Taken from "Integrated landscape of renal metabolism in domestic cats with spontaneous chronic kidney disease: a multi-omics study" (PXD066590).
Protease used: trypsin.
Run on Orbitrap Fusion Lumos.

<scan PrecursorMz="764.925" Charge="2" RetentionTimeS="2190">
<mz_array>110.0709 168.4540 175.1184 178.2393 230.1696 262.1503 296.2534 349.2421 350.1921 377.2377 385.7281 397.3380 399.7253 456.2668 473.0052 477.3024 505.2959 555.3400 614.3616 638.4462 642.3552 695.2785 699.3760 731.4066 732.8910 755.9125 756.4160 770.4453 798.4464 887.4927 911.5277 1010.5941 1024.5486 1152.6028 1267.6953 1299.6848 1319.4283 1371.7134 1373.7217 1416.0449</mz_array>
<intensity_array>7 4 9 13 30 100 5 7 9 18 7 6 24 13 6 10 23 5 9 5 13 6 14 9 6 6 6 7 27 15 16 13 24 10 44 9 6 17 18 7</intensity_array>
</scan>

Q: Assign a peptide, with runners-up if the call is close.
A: [TMT6plex]-FQHGVIVAADSR, probability 0.99

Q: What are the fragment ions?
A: 175.1184: y1, 262.1503: y2, 731.4066: y7, 887.4927: y9, 1024.5486: y10, 1152.6028: y11, 377.2377: b1, 505.2959: b2, 642.3552: b3, 699.3760: b4, 798.4464: b5, 911.5277: b6, 456.2668: b6++, 1010.5941: b7, 1267.6953: b10, 349.2421: a1, 477.3024: a2, 614.3616: a3, 770.4453: a5, 755.9125: prec-H2O++, 756.4160: prec-NH3++, 110.0709: immonium H, 230.1696: tag ion

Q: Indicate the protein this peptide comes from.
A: Proteasome subunit beta (PSMB5, A0ABI7XV33), residues 67 to 78.

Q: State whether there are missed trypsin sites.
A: No missed sites.

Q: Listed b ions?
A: b1, b2, b3, b4, b5, b6, b7 and b10.